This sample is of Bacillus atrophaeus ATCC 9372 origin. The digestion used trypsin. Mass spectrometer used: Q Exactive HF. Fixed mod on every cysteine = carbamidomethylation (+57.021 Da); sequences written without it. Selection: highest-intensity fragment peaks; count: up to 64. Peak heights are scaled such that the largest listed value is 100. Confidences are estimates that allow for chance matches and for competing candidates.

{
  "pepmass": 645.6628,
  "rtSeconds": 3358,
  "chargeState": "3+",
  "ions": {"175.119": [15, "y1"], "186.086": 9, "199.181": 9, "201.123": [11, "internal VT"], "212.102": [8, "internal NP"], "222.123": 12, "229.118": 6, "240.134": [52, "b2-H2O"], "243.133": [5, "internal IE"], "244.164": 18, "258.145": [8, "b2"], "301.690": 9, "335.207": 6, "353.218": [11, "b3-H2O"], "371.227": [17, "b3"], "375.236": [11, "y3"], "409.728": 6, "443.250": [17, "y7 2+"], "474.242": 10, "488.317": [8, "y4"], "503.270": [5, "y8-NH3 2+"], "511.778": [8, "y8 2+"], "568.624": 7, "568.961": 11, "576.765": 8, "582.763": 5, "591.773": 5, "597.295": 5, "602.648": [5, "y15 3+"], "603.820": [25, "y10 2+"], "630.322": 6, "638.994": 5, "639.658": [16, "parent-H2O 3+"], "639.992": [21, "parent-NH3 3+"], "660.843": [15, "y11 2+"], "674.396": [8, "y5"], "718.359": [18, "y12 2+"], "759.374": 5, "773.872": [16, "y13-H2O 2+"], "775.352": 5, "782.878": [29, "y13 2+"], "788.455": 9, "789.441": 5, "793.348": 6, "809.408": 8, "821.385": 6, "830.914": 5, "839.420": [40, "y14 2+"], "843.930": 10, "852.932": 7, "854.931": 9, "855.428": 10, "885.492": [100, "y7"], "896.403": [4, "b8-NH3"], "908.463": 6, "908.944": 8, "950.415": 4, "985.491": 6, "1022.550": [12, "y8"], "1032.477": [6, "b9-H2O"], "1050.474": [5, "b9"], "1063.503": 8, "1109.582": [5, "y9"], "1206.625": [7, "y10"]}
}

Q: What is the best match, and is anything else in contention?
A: EKIEDNPSHPNWIVTR
Match confidence: confident